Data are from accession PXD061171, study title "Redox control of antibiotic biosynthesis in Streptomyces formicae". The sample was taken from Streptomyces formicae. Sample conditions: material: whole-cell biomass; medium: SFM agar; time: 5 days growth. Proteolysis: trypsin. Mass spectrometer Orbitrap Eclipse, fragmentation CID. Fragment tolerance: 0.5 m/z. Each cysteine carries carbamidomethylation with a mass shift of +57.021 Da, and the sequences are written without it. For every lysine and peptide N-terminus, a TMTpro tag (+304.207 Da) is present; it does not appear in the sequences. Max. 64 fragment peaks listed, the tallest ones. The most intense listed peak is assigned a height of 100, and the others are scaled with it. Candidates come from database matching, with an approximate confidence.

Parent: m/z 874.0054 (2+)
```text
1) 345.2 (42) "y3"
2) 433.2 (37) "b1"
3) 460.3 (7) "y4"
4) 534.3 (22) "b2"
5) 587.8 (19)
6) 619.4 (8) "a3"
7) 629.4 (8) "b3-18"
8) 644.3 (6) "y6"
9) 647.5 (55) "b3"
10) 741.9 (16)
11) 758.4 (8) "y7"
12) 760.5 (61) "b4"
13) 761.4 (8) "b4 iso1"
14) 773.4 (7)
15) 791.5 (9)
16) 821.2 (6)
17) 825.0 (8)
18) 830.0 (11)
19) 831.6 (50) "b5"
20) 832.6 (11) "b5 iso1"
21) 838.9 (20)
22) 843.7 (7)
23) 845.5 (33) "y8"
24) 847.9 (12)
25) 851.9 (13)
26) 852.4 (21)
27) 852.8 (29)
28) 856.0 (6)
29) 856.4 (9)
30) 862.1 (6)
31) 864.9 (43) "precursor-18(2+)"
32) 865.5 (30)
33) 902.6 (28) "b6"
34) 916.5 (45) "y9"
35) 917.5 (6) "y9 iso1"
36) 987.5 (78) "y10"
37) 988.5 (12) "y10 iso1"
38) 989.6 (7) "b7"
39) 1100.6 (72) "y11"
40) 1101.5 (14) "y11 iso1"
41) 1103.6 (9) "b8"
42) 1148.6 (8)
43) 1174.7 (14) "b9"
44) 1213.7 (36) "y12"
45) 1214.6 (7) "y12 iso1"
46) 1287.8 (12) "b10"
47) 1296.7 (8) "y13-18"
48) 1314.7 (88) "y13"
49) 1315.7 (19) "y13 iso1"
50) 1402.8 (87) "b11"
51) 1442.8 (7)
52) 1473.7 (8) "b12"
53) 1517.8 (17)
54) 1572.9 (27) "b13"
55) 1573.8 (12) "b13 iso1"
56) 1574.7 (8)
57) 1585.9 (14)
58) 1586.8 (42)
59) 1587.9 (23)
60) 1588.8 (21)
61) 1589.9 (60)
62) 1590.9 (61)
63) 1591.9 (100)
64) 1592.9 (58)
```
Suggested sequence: QTLLAASNALDAVR, probability 99%
Formula: C69[13C]7H132N20[15N]2O24 | Monoisotopic mass: 1745.9960 Da | Precursor error: +0.1 ppm | Share of listed intensity explained: 60% | Cleavages seen: 13 of 13 | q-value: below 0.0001 | Protein's organism: Streptomyces formicae | Measured neutral mass: 1745.996 Da